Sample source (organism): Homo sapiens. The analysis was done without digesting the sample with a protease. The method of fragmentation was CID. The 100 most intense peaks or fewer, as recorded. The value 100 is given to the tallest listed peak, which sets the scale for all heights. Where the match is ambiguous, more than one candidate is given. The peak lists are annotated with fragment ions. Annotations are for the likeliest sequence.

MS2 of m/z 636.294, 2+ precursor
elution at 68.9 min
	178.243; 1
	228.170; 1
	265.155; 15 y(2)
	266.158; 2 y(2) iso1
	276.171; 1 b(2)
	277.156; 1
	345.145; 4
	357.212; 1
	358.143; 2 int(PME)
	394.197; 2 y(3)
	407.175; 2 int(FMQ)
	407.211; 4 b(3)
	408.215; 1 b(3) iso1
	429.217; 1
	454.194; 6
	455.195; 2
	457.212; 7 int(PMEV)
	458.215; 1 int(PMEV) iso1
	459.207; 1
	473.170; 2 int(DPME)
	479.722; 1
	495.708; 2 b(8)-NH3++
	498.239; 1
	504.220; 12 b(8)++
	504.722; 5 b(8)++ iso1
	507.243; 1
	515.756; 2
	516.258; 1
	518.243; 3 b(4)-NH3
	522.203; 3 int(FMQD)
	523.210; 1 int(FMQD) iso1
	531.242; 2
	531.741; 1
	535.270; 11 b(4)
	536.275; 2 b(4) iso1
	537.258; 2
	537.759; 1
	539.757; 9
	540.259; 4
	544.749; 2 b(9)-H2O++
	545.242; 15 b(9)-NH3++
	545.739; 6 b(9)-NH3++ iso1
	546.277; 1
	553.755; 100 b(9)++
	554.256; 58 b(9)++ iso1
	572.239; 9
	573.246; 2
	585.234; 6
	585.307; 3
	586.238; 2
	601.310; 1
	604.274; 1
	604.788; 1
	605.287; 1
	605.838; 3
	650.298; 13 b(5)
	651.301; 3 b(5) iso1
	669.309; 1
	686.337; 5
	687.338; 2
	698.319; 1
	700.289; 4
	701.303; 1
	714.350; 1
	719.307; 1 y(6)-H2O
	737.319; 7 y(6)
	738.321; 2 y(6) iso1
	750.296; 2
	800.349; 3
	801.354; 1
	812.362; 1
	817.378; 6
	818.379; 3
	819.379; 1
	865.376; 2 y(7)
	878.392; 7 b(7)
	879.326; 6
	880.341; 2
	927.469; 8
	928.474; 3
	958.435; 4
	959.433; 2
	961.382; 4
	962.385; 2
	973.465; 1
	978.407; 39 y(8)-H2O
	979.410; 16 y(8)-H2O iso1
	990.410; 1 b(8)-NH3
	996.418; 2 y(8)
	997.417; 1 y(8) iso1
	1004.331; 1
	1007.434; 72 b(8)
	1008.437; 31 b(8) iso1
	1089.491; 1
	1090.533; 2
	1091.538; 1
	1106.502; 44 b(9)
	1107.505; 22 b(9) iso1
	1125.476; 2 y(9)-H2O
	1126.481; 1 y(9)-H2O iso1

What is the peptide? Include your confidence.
{"KFMQDPMEVF": "99%"}

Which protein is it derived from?
ATP-dependent RNA helicase DDX39A (DDX39A, O00148), residues 240 to 249.

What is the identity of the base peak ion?
m/z 553.755 is identified as b(9)++, representing the first 9 residues (KFMQDPMEV), charge 2+.

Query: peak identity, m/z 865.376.
Assignment for m/z 865.376: y(7), i.e. the last 7 residues (QDPMEVF), charge 1+.

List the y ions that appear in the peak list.
y2, y3, y6, y7 and y8.